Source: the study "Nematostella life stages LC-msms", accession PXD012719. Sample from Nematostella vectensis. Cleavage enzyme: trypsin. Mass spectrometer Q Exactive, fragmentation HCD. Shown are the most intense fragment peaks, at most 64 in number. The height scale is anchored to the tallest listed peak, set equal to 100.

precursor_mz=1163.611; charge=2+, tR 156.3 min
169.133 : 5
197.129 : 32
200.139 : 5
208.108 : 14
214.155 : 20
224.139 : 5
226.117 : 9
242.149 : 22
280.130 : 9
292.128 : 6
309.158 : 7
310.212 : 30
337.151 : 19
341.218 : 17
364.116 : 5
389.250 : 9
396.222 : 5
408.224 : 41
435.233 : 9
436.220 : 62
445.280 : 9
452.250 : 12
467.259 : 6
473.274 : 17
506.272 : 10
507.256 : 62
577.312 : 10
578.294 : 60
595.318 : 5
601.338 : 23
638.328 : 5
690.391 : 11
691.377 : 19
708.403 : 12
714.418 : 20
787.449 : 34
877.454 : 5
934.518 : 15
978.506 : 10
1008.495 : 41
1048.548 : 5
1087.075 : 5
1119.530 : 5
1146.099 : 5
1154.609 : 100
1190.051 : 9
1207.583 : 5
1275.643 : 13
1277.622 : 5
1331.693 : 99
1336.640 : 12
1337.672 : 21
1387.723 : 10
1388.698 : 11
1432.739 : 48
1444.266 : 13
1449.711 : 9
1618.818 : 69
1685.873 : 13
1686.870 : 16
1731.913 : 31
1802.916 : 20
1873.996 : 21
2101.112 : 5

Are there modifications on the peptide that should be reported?
No, nothing to report.

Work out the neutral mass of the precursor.
Neutral mass = 2 × (m/z − 1.00728) = 2325.207 Da.

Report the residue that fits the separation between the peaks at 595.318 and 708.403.
The residue matching the gap of 113.085 is leucine or isoleucine (L/I), residue mass 113.084.

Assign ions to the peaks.
389.25 (y_3), 577.31 (y_5), 690.39 (y_6), 787.45 (y_7), 934.52 (y_8), 1048.55 (y_9), 1331.69 (y_11), 1432.74 (y_12), 1618.82 (y_13), 1731.91 (y_14), 2101.11 (y_19), 226.12 (b_2), 595.32 (b_7), 708.40 (b_8), 208.11 (b_2-18), 280.13 (b_3-17), 337.15 (b_4-17), 435.23 (b_5-18), 436.22 (b_5-17), 506.27 (b_6-18), 507.26 (b_6-17), 578.29 (b_7-17), 691.38 (b_8-17), 877.45 (b_9-17), 978.51 (b_10-17), 1154.61 (precursor-18^2+), 242.15 (int. VAA), 396.22 (int. PAGVA), 467.26 (int. PAGVAA)

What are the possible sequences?
QPAGVAALWTPWNFPLGMITR 0.99